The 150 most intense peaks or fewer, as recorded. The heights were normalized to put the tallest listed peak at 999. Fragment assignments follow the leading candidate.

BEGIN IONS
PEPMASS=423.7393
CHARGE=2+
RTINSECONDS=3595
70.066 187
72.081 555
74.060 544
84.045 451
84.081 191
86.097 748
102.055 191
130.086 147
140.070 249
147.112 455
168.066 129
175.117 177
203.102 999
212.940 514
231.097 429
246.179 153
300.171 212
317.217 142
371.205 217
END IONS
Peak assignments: 147.112 = y1 +K; 246.179 = y2 +V; 317.217 = y3 +A; 231.097 = b2 +TE; 130.086 = y1-NH3; 74.060 = a1; 203.102 = a2; 300.171 = internal-LW; 371.205 = internal-LWA; 72.081 = imm V; 84.045 = imm E-H2O; 84.081 = imm K-NH3; 86.097 = imm L/I; 102.055 = imm E
First choice: TELWAVK (fairly confident, 95%)
Mods: none | Bond coverage: 4 of 6 | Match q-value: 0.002 | Precursor neutral mass: 845.464 Da

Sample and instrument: The sample is from Microbacterium sp. LEw-1055. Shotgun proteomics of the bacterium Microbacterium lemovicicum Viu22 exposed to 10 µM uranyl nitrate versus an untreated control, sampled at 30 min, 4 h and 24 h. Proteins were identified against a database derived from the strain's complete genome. Sample details: strain: Viu22. Proteins were proteolysed with trypsin. MS/MS acquired on Q Exactive HF.